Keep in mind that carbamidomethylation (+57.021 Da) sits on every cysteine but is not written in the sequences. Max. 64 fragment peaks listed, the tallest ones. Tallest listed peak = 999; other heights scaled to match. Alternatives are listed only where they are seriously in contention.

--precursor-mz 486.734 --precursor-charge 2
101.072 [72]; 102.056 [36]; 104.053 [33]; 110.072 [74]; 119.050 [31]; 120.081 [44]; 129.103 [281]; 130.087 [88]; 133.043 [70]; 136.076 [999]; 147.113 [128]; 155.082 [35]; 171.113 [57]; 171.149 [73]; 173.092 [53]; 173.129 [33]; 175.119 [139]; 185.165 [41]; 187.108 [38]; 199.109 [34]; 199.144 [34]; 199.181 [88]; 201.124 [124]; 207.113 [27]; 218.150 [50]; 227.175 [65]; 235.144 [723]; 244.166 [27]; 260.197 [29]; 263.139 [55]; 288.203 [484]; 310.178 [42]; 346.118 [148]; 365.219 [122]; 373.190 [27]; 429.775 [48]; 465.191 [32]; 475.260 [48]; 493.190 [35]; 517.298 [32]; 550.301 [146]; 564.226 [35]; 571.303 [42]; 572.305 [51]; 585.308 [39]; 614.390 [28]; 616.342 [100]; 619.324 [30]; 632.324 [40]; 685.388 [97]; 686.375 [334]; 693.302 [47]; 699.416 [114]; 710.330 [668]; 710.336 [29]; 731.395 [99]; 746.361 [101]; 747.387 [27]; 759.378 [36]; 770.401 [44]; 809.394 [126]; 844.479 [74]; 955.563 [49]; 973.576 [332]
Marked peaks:
147.113 → y1 +K
218.150 → y2 +A
365.219 → y3 +F
550.301 → y5 +GQ
710.330 → y6 +C
809.394 → y7 +V
263.139 → b2 +YV
129.103 → y1-18
130.087 → y1-17
201.124 → y2-17
693.302 → y6-17
235.144 → a2
346.118 → internal-CGQ
493.190 → internal-CGQF
101.072 → immonium Q
120.081 → immonium F
133.043 → immonium C(cam)
136.076 → immonium Y
Matches:
- YVCGQFAK (almost certain)
Modified residues: only the fixed ones
Molecular formula: C44H65N11O12S
Calculated mass: 971.4535 Da
From protein: Sperm-associated antigen 6 (TB927.1.2670, Q4GYV5)
Observed mass: 971.453 Da
Residues whose order the peaks leave open: G4-Q5

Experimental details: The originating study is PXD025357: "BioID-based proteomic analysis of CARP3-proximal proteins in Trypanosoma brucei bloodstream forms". Species: Trypanosoma brucei. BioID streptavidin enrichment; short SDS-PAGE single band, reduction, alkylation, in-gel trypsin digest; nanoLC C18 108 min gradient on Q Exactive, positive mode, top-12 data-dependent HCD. Proteins were proteolysed with trypsin. MS/MS acquired on Q Exactive. Fragments with a clear isotope pattern were recalculated as singly charged ions.